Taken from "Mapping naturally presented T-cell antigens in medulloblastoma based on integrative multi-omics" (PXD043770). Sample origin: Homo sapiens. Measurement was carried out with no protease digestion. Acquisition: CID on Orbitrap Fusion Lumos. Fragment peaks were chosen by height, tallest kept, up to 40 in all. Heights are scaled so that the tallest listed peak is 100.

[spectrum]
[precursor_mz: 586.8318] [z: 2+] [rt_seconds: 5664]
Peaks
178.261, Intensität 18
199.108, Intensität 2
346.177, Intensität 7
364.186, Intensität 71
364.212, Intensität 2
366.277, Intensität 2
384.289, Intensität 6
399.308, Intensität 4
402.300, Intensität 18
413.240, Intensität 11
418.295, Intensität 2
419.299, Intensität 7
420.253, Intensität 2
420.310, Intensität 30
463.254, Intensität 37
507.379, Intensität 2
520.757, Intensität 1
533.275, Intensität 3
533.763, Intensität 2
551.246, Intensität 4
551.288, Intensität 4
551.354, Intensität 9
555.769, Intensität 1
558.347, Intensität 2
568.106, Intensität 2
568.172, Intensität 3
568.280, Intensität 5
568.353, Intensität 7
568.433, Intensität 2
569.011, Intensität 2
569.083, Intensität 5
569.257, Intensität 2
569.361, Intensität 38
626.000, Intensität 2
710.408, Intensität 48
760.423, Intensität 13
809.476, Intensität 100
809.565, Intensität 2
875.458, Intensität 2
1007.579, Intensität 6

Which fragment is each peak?
y3 +PTF 364.186
y4 +V 463.254
y7 +PSL 760.423
y8 +D 875.458
b4 413.240
b7 +PSL 710.408
b8 +V 809.476
b10 +PT 1007.579
y3-H2O 346.177
int(PT) 199.108

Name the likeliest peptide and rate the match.
LALDPSLVPTF
Est. probability: 99%

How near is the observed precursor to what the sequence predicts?
From the calculated m/z, 586.8317, an error of +0.1 ppm follows.

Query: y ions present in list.
y3, y4, y7 and y8.

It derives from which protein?
DNA damage-inducible transcript 4 protein (DDIT4, Q9NX09), residues 163 to 173.